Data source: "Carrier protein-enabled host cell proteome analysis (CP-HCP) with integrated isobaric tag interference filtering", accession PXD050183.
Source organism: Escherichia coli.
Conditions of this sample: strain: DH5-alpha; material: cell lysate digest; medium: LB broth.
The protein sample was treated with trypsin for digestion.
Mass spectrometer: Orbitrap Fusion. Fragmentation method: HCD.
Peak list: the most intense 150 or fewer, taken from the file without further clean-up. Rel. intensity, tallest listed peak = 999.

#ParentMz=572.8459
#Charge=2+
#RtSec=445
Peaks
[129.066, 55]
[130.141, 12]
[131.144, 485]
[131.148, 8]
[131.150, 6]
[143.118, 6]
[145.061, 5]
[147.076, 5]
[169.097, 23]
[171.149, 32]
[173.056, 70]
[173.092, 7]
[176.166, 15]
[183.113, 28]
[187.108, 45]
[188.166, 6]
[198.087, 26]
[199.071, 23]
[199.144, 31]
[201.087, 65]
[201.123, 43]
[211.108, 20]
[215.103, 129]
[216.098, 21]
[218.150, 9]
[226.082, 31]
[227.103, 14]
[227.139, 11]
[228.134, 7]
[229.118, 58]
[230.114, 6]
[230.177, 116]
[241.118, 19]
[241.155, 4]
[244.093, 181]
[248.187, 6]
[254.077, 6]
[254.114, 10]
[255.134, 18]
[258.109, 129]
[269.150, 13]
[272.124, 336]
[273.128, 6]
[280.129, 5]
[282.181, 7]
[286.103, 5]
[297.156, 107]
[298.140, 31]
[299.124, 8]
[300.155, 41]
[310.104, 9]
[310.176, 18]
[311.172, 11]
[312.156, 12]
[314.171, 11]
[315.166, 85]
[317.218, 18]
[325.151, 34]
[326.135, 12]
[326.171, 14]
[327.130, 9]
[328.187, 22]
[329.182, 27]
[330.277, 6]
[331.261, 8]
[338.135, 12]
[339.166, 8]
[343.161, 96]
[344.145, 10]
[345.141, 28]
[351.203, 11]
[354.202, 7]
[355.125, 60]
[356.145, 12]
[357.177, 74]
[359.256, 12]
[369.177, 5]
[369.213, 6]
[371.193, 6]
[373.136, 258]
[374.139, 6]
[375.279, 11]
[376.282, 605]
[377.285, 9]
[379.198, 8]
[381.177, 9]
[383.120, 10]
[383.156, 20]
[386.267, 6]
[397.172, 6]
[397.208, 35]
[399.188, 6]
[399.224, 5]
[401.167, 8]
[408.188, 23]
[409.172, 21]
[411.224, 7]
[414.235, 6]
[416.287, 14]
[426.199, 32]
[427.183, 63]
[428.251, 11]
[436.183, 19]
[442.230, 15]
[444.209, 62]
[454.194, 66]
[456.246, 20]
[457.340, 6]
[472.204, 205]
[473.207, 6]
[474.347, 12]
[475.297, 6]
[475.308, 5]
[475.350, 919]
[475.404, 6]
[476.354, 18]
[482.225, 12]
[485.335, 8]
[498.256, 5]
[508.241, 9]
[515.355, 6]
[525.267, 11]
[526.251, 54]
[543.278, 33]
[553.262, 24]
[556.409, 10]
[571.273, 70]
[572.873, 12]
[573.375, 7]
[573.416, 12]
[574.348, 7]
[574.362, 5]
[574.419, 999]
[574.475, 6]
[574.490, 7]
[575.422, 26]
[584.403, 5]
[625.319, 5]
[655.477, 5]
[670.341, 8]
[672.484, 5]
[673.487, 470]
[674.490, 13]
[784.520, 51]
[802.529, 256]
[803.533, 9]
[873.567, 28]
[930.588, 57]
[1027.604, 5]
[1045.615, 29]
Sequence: VDGAEVVVK[TMT6plex] (very strong)
Modifications: a TMT 6/10/11-plex tag on K9 | Formula: C48[13C]4H90N11[15N]O16 | Calculated monoisotopic mass: 1143.6702 Da | Precursor mass error: +6.1 ppm | Matched intensity: 67% | Backbone bonds with an ion: 7 of 8
Fragment annotation:
475.350 y2
376.282 y1
131.144 tag reporter
673.487 y4
272.124 b3
373.136 int(DGAE)
802.529 y5
472.204 b5
244.093 int(DGA)
258.109 int(GAE)
215.103 b2
343.161 b4
315.166 a4
357.177 int(GAEV)
173.056 int(DG)
454.194 b5-H2O
201.087 int(AE)
444.209 a5
229.118 int(EV)
930.588 y7
129.066 int(GA)
784.520 y5-H2O
187.108 a2
201.123 int(EV-CO)
300.155 int(AEV)
325.151 b4-H2O
171.149 int(VV-CO)
199.144 int(VV)
1045.615 y8
873.567 y6
553.262 b6-H2O
328.187 int(EVV)
211.108 int(EV-H2O)
310.176 int(EVV-H2O)
476.354 y2 isotope
674.490 y4 isotope
359.256 y1-NH3
130.141 tag reporter
254.114 b3-H2O
556.409 y3-H2O
377.285 y1 isotope
803.533 y5 isotope
670.341 b7
131.148 tag reporter
173.092 int(AE-CO)
273.128 b3 isotope
473.207 b5 isotope
131.150 tag reporter
374.139 int(DGAE) isotope
655.477 y4-H2O
399.224 int(AEVV)
145.061 int(DG-CO)
1027.604 y8-H2O